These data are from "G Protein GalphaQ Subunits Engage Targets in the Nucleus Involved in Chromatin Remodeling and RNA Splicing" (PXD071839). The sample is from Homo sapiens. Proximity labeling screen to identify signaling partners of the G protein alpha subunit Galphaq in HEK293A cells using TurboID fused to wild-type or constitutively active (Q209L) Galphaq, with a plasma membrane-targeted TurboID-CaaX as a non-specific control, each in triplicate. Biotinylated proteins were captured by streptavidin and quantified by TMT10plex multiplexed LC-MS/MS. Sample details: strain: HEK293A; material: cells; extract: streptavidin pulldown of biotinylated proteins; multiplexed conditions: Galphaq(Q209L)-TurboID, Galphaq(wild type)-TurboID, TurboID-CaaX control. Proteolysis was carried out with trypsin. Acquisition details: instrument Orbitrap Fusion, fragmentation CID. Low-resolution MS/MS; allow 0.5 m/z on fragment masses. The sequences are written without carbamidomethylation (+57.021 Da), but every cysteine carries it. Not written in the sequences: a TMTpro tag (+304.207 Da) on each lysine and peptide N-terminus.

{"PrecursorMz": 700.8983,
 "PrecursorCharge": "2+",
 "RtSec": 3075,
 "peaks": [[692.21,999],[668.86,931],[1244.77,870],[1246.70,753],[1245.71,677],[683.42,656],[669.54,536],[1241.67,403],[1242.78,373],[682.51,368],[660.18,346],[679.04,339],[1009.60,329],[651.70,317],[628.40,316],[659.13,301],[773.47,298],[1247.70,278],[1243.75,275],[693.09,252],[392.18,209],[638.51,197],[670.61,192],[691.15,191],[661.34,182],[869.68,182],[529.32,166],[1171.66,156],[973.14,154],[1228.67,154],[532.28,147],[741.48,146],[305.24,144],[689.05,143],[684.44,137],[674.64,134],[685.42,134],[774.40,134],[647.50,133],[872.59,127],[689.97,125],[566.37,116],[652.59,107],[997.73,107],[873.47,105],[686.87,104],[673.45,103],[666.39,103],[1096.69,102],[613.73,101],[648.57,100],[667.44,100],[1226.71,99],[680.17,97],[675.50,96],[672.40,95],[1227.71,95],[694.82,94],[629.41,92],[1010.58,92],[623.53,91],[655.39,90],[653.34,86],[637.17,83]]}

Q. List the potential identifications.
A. SHVLQQTQR (confidence 0.99)

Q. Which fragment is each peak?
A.
392.18  b1
529.32  b2
532.28  y4
628.40  b3
629.41  b3 isotope
660.18  y5
661.34  y5 isotope
692.21  prec-H2O 2+
741.48  b4
773.47  y6
774.40  y6 isotope
869.68  b5
872.59  y7
997.73  b6
1009.60  y8
1010.58  y8 isotope
1226.71  b8
1227.71  b8 isotope

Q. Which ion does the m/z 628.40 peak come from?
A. The signal at m/z 628.40 is annotated b3: the first 3 residues (SHV), charge 1+.

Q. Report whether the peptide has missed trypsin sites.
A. Zero.

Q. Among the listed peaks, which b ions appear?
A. b1, b2, b3, b4, b5, b6 and b8.